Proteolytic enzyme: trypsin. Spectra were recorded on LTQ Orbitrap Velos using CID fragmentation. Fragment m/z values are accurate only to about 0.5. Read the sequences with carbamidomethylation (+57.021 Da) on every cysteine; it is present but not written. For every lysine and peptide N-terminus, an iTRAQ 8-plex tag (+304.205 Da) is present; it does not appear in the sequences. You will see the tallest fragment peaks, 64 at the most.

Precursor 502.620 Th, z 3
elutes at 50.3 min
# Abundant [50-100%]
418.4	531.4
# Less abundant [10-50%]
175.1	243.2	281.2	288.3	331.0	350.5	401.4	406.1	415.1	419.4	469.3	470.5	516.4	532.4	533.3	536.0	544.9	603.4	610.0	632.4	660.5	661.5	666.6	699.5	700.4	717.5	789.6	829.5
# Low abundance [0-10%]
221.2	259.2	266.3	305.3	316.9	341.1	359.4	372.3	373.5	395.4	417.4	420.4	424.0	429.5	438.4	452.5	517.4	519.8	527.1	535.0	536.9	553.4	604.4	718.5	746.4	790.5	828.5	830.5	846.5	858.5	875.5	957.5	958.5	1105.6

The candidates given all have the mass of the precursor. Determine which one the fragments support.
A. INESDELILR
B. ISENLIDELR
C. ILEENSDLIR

C.

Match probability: 0.99
Identified fragments: y1 at 175.1, y2 at 288.3, y6²⁺ at 359.4, b4²⁺ at 395.4, y3 at 401.4, b1 at 418.4, b1 iso1 at 419.4, y7²⁺ at 424.0, b5²⁺ at 452.5, y4 at 516.4, y4 iso1 at 517.4, b2 at 531.4, b2 iso1 at 532.4, y9²⁺ at 544.9, b7²⁺ at 553.4, y5 at 603.4, y5 iso1 at 604.4, b8²⁺ at 610.0, a3 at 632.4, b3 at 660.5, b3 iso1 at 661.5, b9²⁺ at 666.6, y6-H2O at 699.5, y6-NH3 at 700.4, y6 at 717.5, y6 iso1 at 718.5, b4 at 789.6, b4 iso1 at 790.5, y7 at 846.5, y8-H2O at 957.5, y8-NH3 at 958.5, b7 at 1105.6